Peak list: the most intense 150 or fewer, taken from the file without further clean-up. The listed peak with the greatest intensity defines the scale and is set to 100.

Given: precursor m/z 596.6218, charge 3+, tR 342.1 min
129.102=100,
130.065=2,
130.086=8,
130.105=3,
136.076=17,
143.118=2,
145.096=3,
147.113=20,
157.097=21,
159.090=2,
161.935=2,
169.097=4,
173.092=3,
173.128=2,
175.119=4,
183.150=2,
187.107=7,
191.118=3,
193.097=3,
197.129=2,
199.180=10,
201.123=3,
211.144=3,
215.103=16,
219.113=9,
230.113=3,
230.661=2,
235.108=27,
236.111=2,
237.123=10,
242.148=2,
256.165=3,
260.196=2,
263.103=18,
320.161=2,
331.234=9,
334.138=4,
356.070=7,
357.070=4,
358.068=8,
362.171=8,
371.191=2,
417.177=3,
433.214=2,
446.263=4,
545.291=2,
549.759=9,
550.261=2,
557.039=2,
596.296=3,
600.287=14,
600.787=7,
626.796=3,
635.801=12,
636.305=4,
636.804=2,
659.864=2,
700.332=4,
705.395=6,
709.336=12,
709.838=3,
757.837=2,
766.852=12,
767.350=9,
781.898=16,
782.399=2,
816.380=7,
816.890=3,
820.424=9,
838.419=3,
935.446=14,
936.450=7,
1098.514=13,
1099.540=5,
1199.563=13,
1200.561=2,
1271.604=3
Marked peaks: a2 129.10 | int(DF-28) 235.11 | b2 157.10 | y1 147.11 | int(DF) 263.10 | imm Y 136.08 | int(VD) 215.10 | y8 935.45 | y10^2 600.29 | y9 1098.51 | y10 1199.56 | y13^2 766.85 | y12^2 709.34 | y11^2 635.80 | y9^2 549.76 | int(FA) 219.11 | y13^2 isotope 767.35 | y7 820.42 | y3 331.23 | y1-17 130.09 | int(VDF) 362.17 | y14^2 816.38 | y8 isotope 936.45 | y10^2 isotope 600.79 | int(VD-28) 187.11 | y6 705.40 | int(DFA) 334.14 | y12-18^2 700.33 | y4 446.26 | y11^2 isotope 636.31 | y12^2 isotope 709.84 | int(FA-28) 191.12 | int(AT) 173.09 | a2 isotope 130.11 | y11-18^2 626.80 | b3 256.17 | int(AT-28) 145.10 | b4 371.19 | y10 isotope 1200.56 | y9^2 isotope 550.26 | int(DF-28) isotope 236.11 | y2 260.20 | y13-18^2 757.84 | int(FAT) 320.16 | y11^2 2nd isotope 636.80
Possible identities:
1) GVVDFATYDDMKDALK (99%)
Modified residues: none
Formula: C79H122N18O27S
Precursor mass error: -0.7 ppm
Intensity explained: 79%
Bonds covered: 13 of 15
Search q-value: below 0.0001
Protein match: RRM domain-containing protein (TRIADDRAFT_23659, B3RTL0)
Measured neutral mass: 1786.844 Da

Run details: Organism: Trichoplax sp. H2. Sample details: material: whole animals. Cleavage enzyme: trypsin. The instrument in this experiment was Q Exactive; ions were fragmented by HCD.